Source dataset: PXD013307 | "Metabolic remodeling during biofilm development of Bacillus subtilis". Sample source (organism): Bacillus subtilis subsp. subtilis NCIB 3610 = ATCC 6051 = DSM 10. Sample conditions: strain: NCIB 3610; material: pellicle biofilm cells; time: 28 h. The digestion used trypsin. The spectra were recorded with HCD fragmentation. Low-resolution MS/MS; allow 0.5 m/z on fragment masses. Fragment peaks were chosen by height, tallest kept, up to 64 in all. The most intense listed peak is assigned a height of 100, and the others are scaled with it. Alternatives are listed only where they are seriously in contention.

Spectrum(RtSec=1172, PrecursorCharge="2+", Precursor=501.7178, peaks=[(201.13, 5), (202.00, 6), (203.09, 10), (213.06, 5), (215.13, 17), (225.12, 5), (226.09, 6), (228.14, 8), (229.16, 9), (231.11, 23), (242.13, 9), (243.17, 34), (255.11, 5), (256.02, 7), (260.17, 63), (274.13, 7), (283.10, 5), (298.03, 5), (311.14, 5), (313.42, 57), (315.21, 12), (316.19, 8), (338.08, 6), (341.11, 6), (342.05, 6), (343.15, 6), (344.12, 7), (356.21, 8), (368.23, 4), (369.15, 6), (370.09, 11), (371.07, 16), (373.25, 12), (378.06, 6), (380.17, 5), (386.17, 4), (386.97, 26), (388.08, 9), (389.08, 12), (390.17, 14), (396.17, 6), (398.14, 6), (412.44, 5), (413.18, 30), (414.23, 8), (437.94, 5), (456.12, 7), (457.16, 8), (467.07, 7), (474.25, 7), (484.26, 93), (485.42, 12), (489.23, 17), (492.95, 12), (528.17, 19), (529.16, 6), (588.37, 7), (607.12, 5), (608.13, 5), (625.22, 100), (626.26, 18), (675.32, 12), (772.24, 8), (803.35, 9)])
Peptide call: DDFPDTHR (prob. 99%)
Modifications: none
Chemical formula: C42H59N13O16
Calculated mass: 1001.4203 Da
Share of listed intensity explained: 39%
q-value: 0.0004
Measured neutral mass: 1001.421 Da
Interpreted peaks: 203.09 = a2 | 213.06 = b2-H2O | 231.11 = b2 | 313.42 = y5^2 | 378.06 = b3 | 386.97 = y6^2 | 396.17 = y3-NH3 | 413.18 = y3 | 414.23 = y3 isotope | 457.16 = b4-H2O | 492.95 = prec-H2O^2 | 528.17 = y4 | 529.16 = y4 isotope | 625.22 = y5 | 626.26 = y5 isotope | 772.24 = y6